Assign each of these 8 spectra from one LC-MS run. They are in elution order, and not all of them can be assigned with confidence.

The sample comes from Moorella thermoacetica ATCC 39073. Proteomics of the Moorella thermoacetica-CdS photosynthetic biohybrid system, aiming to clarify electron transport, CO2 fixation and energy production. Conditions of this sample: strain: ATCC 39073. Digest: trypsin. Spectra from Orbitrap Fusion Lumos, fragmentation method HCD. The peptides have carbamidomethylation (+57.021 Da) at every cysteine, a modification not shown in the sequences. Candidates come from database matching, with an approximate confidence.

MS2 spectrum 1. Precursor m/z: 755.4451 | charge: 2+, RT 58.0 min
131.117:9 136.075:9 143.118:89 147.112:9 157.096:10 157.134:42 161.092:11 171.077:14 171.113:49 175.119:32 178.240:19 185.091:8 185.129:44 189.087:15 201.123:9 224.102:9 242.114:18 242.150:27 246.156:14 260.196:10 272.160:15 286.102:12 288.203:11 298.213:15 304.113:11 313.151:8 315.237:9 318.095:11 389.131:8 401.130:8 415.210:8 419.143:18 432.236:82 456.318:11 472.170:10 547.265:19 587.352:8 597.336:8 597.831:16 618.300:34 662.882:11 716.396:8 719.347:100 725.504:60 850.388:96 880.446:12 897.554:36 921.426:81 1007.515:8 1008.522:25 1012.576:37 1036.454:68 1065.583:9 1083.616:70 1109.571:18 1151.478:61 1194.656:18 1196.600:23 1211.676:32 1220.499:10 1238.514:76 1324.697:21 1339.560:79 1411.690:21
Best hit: ALLQADGDLRPVLK at M+1
Match confidence: 0.99
Explained intensity: 25%
Fragment matches:
147.11 y1
157.13 a2
185.13 b2
260.20 y2
298.21 b3
456.32 y4
597.34 y11-H2O 2+
597.83 y11-NH3 2+
662.88 y12 2+
725.50 y6
880.45 b9-NH3
897.55 y8
1012.58 y9
1083.62 y10
1194.66 y11-NH3
1211.68 y11

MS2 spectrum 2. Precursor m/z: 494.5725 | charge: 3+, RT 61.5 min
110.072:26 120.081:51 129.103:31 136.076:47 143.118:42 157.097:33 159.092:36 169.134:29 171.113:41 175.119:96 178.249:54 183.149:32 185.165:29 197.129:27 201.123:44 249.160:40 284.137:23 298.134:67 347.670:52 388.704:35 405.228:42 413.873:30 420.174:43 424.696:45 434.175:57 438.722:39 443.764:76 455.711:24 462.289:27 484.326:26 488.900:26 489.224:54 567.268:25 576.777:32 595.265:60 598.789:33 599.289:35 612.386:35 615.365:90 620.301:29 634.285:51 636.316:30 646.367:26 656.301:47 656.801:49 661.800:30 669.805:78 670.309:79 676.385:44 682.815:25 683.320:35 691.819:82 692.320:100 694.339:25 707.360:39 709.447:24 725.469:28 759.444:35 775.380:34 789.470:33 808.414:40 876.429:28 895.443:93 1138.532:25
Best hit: VADIETAEPIMVR and a calcium ion in place of two protons (+37.947 Da), position not fixed by the fragments
Match confidence: 0.90
Fragment matches:
143.12 a2
171.11 b2
175.12 y1
405.23 y3
488.90 precursor-NH3 3+
598.79 y10 2+
599.29 y10 2+ 13C
615.37 y5
656.30 y11 2+
656.80 y11 2+ 13C
682.82 y12-H2O 2+
683.32 y12-H2O 2+ 13C
691.82 y12 2+
692.32 y12 2+ 13C

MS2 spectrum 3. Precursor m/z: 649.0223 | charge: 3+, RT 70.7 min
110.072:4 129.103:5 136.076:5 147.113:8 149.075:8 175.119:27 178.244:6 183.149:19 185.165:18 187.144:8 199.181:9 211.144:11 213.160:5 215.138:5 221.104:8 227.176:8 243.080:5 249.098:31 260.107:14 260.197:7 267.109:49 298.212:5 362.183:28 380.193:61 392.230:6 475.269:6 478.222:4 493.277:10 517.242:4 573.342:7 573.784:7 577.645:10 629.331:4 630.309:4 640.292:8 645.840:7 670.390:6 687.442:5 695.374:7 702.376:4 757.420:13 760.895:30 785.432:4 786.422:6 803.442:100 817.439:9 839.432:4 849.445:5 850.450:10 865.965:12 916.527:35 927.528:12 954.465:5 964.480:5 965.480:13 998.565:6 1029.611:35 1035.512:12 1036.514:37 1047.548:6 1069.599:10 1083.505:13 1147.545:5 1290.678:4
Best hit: LTPIMVDKDNMVQTVIK
Match confidence: 0.90
Explained intensity: 15% | Taxon: Moorella thermoacetica
Fragment matches:
129.10 y1-H2O
147.11 y1
187.14 a2
215.14 b2
260.20 y2
577.65 y15 3+
645.84 y11 2+
687.44 y6
695.37 y12 2+
760.90 y13 2+
817.44 y14 2+
865.97 y15 2+
1047.55 y9
1290.68 y11

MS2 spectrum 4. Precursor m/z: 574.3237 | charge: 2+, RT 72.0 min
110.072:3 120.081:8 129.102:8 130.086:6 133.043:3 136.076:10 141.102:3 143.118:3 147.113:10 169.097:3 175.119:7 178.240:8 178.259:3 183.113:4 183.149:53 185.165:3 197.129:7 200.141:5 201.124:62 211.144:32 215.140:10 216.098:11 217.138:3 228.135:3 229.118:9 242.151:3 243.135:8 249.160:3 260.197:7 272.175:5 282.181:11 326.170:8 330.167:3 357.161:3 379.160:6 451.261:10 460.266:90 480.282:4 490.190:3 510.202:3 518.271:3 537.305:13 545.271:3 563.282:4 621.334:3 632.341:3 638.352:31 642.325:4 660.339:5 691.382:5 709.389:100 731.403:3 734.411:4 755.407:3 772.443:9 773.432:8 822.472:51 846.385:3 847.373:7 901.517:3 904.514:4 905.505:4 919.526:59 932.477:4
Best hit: DLPLATGGYLK
Match confidence: 0.99
Explained intensity: 77%
Fragment matches:
129.10 y1-H2O
130.09 y1-NH3
136.08 immonium Y
147.11 y1
183.15 internal LP-CO
201.12 a2
211.14 internal LP
216.10 internal TGG
229.12 b2
260.20 y2
282.18 internal PLA
326.17 b3
379.16 internal TGGY
451.26 y9-H2O 2+
460.27 y9 2+
480.28 y4
537.31 y5
638.35 y6
691.38 y7-H2O
709.39 y7
822.47 y8
901.52 y9-H2O
919.53 y9

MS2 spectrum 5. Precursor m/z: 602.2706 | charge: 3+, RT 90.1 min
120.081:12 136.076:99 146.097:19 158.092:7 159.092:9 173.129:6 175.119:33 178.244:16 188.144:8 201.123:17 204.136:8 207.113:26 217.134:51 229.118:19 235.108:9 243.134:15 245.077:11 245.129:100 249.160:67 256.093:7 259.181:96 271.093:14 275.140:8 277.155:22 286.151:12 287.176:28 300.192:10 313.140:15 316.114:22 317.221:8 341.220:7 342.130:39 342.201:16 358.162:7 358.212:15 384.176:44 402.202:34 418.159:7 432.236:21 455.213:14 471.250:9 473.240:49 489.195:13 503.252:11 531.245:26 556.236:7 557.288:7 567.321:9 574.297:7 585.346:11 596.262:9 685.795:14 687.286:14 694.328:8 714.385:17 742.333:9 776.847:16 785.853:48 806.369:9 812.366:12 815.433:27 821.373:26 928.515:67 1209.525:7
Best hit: YASIAGVQPGEFDWAR + a calcium ion in place of two protons (+37.947 Da) (site open)
Match confidence: 0.40
Fragment matches:
120.08 immonium F
136.08 immonium Y
158.09 y1-NH3
159.09 immonium W
175.12 y1
207.11 a2
235.11 b2
341.22 internal IAGV
432.24 y3
685.80 y12 2+
694.33 y5
742.33 y13 2+
776.85 y14-H2O 2+
785.85 y14 2+
812.37 y15-H2O 2+
821.37 y15 2+

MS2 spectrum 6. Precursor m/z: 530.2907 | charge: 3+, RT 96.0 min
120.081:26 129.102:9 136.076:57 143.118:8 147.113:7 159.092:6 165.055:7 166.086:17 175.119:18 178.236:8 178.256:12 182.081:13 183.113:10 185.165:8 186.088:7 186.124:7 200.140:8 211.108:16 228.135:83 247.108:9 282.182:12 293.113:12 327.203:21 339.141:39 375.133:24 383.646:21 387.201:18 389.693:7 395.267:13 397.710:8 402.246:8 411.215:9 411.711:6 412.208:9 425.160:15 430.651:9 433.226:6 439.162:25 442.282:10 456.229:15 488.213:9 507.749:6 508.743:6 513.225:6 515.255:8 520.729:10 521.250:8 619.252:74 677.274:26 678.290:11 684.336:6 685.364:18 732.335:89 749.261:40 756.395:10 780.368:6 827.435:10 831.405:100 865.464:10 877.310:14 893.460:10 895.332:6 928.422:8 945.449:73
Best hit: ANYLSLVAAGLQPDR at M+1
Match confidence: 0.80
Fragment matches:
136.08 immonium Y
175.12 y1
186.09 b2
387.20 y3
515.26 y4
685.36 y6
756.40 y7
827.44 y8

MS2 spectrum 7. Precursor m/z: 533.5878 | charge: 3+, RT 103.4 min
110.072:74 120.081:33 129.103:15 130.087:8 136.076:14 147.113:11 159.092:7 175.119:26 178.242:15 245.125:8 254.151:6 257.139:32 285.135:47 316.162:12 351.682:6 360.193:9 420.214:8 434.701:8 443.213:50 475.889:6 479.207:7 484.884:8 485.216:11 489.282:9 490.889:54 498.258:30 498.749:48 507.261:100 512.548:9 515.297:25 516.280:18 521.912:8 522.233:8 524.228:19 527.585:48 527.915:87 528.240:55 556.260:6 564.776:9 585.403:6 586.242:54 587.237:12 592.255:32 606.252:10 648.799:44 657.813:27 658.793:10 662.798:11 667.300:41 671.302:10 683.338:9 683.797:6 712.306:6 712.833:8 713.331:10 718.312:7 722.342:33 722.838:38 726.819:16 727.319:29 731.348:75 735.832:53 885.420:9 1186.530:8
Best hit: unassigned

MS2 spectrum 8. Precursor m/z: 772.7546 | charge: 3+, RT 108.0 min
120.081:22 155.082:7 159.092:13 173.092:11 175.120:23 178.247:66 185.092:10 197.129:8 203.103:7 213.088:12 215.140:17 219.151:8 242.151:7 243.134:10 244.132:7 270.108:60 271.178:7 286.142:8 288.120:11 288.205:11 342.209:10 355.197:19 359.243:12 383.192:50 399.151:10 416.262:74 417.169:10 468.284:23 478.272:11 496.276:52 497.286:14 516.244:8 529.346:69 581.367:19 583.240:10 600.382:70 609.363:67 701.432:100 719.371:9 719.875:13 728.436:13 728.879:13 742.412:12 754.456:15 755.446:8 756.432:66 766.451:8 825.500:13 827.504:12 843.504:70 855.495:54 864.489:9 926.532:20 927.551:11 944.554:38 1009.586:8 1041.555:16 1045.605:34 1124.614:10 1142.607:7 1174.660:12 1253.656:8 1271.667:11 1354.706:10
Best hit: PGDLLLFVADTETTAATALGALR
Match confidence: 0.99
Explained intensity: 82%
Fragment matches:
120.08 immonium F
155.08 b2
173.09 internal TA
175.12 y1
185.09 internal TT-H2O
203.10 internal TT
242.15 internal ALG
244.13 internal TAA
270.11 b3
271.18 y2-NH3
286.14 internal GDL
288.12 internal ADT
288.21 y2
342.21 y3-NH3
355.20 a4
359.24 y3
383.19 b4
416.26 y4
468.28 a5
478.27 b5-H2O
496.28 b5
529.35 y5
581.37 a6
600.38 y6
609.36 b6
701.43 y7
728.44 a7
754.46 y8-H2O
755.45 y8-NH3
756.43 b7
825.50 y9-H2O
827.50 a8
843.50 y9
855.50 b8
926.53 b9
944.55 y10
1041.56 b10
1045.61 y11
1124.61 b11-H2O
1142.61 b11
1174.66 y12
1253.66 b12-H2O
1271.67 b12
1354.71 b13-H2O